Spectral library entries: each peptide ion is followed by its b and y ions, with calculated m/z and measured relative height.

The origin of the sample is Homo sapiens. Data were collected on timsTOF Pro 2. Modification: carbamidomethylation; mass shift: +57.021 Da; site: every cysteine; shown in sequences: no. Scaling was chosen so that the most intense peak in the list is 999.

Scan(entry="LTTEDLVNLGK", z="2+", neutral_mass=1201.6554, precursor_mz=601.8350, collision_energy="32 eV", mz_array=[215.139, 316.187, 317.218, 431.261, 530.330, 560.256, 643.414, 673.340, 758.441, 772.409, 886.452, 887.483, 988.531, 999.536, 1089.579], intensity_array=[156, 403, 470, 734, 403, 271, 999, 289, 644, 433, 391, 837, 933, 355, 933], ion=["b2", "b3", "y3", "y4", "y5", "b5", "y6", "b6", "y7", "b7", "b8", "y8", "y9", "b9", "y10"])

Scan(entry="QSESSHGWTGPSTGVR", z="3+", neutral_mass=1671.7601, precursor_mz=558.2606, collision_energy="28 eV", mz_array=[331.209, 337.185, 432.257, 480.749, 519.289, 616.341, 664.821, 673.363, 729.342, 772.858, 774.410, 899.364, 960.490, 1017.511, 1057.433], intensity_array=[239, 897, 563, 802, 487, 495, 521, 837, 845, 999, 811, 248, 504, 299, 341], ion=["y3", "y7(2+)", "y4", "y9(2+)", "y5", "y6", "y13(2+)", "y7", "y14(2+)", "y15(2+)", "y8", "b8", "y9", "y10", "b10"])

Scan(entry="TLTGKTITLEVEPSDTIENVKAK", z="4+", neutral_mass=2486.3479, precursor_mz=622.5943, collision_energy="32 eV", mz_array=[215.139, 445.313, 465.287, 552.798, 559.356, 601.325, 602.351, 665.846, 688.399, 692.390, 715.435, 801.483, 816.483, 836.444, 902.531, 929.567, 994.033, 1017.557, 1058.609, 1104.589, 1201.642, 1330.685], intensity_array=[235, 227, 222, 395, 160, 999, 180, 134, 332, 411, 290, 315, 281, 315, 185, 101, 248, 180, 122, 172, 281, 243], ion=["b2", "y4", "b9(2+)", "y10(2+)", "y5", "y11(2+)", "b6", "y12(2+)", "y6", "b13(2+)", "b7", "y7", "b8", "y15(2+)", "y8", "b9", "y18(2+)", "y9", "b10", "y10", "y11", "y12"])

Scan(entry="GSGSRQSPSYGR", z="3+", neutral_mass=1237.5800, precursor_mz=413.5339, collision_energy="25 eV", mz_array=[223.111, 232.140, 290.148, 379.183, 395.204, 397.693, 445.215, 475.744, 482.236, 519.260, 547.771, 573.274, 579.289, 591.286, 660.306, 666.321, 794.379], intensity_array=[302, 306, 594, 372, 278, 368, 108, 236, 848, 848, 825, 231, 999, 490, 377, 288, 264], ion=["b5(2+)", "y2", "y5(2+)", "b8(2+)", "y3", "y7(2+)", "b5", "y8(2+)", "y4", "y9(2+)", "y10(2+)", "b6", "y5", "y11(2+)", "b7", "y6", "y7"])

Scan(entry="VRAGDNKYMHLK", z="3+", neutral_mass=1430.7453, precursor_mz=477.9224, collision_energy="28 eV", mz_array=[256.177, 260.197, 327.214, 346.183, 371.204, 384.235, 397.256, 452.735, 467.252, 499.262, 518.256, 528.296, 553.277, 586.785, 613.305, 643.327, 666.846, 691.360, 741.400, 819.455, 904.464], intensity_array=[262, 319, 316, 179, 326, 227, 274, 450, 179, 856, 195, 370, 96, 603, 999, 300, 281, 913, 172, 166, 121], ion=["b2", "y2", "b3", "y5(2+)", "b7(2+)", "b4", "y3", "b8(2+)", "y7(2+)", "b5", "b9(2+)", "y4", "y9(2+)", "b10(2+)", "b6", "b11(2+)", "y11(2+)", "y5", "b7", "y6", "b8"])

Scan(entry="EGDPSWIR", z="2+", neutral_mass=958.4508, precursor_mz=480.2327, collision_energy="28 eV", mz_array=[288.203, 474.282, 561.314, 658.367, 773.394, 830.416], intensity_array=[253, 999, 329, 582, 505, 235], ion=["y2", "y3", "y4", "y5", "y6", "y7"])

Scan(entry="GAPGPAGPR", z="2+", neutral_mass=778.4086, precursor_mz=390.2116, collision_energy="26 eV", mz_array=[226.119, 272.172, 283.140, 329.193, 400.230, 451.230, 497.283, 554.305, 605.304, 722.394], intensity_array=[405, 260, 285, 126, 218, 175, 843, 999, 254, 110], ion=["b3", "y2", "b4", "y3", "y4", "b6", "y5", "y6", "b8", "y8"])